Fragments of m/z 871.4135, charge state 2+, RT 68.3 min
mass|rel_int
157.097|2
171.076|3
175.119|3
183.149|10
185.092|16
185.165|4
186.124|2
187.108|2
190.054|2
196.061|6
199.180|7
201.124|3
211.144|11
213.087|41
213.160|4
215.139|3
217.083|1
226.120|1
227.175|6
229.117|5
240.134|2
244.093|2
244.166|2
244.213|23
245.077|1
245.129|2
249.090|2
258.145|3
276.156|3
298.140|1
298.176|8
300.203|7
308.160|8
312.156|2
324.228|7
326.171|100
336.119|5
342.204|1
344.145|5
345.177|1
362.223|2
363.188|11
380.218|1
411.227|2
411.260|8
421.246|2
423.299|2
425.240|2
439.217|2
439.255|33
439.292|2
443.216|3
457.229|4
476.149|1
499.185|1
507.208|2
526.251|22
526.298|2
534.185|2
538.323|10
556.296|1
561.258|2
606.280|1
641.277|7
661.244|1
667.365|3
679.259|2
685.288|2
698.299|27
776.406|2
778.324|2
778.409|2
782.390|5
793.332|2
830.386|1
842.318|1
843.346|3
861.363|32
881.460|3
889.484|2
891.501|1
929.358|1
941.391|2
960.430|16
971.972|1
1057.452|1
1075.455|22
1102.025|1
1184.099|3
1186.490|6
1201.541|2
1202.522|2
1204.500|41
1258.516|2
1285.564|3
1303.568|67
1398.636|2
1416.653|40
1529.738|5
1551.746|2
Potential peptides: {"DPIIVEDVYGDYSEK": 0.99}
Molecular formula: C78H116N16O29 | Calculated monoisotopic mass: 1740.8094 Da | Mass error: +1.7 ppm | Bond coverage: 12 of 14 | Protein match: Integral membrane protein (EHI_092680, B1N2N7) | Location: 175-189 | Taxon: Entamoeba histolytica | Order taken from the database: D1-P2, E14-K15
Ions assigned:
326.171	b3+
1303.568	y11+
1204.500	y10+
213.087	b2+
1416.653	y12+
439.255	b4+
861.363	y7+
698.299	y6+
526.251	y4+
1075.455	y9+
960.430	y8+
185.092	a2+
211.144	int. PI
363.188	y3+
183.149	int. PI-CO
538.323	b5+
298.176	a3+
308.160	b3-H2O+
411.260	a4+
641.277	y5+
324.228	int. PII
199.180	int. II-CO
1186.490	y10-H2O+
227.175	int. II
344.145	int. VED
782.390	b7+
336.119	int. YGD
229.117	int. VE
1529.738	y13+
185.165	int. IV-CO
213.160	int. IV
457.229	int. IVED
1285.564	y11-H2O+
258.145	y2-H2O+
881.460	b8+
276.156	y2+
843.346	y7-H2O+
667.365	b6+
443.216	int. VEDV
201.124	int. VE-CO
421.246	b4-H2O+
507.208	int. EDVY
1398.636	y12-H2O+
423.299	int. PIIV
342.204	int. IVE
217.083	int. SE
245.077	int. ED
345.177	y3-H2O+
1057.452	y9-H2O+
499.185	int. YGDY

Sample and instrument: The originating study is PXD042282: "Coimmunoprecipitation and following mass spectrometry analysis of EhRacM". Organism(s): Entamoeba histolytica HM-1:IMSS. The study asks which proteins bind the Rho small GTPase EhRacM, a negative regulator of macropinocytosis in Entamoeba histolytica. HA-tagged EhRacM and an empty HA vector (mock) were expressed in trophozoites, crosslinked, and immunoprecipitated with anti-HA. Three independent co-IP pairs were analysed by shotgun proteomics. Experimental condition: strain: HM-1:IMSS; material: trophozoites; genotype: HA-EhRacM overexpression; treatment: DSP crosslinking; medium: BIS medium; extract: anti-HA co-immunoprecipitation eluate. Proteins were cut into peptides with trypsin. Instrument | Orbitrap Fusion Lumos.